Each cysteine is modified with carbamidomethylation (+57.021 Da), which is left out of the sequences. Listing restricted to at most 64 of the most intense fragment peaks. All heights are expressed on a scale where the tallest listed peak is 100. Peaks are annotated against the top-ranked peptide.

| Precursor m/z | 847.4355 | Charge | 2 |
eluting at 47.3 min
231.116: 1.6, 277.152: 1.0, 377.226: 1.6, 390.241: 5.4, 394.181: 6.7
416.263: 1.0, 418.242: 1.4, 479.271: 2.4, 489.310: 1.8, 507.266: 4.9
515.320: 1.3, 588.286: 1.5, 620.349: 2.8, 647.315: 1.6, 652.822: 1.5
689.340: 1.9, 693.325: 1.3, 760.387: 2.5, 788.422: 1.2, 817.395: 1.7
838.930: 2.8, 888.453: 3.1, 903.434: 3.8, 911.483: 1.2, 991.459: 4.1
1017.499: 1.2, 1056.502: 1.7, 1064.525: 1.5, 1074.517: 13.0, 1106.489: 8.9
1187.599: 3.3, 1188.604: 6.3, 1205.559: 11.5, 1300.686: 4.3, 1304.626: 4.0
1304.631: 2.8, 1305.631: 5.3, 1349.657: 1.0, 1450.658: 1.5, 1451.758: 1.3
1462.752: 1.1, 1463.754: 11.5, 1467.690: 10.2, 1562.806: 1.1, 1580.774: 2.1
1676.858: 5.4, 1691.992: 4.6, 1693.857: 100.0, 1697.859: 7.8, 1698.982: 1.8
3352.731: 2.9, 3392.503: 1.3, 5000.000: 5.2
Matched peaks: y4 588.286, y5 689.340, y6 817.395, y8 991.459, y9 1106.489, y10 1205.559, y11 1304.626, y11 2+ 652.822, y12 1467.690, y13 1580.774, b3 390.241, b4 489.310, b13 2+ 760.387, y12-NH3 1450.658, parent-NH3 2+ 838.930, parent 1693.857, y11 isotope 1305.631
ID: LLYVVDSSQTEHFR
Posterior probability: 50%
Runners-up: ILYVVDSSQTEHFR [50%]
Leucine and isoleucine cannot be told apart here.

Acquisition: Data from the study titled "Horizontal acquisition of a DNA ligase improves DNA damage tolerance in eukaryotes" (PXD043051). The sample derives from Adineta vaga. enzyme=trypsin. Acquired on timsTOF Pro.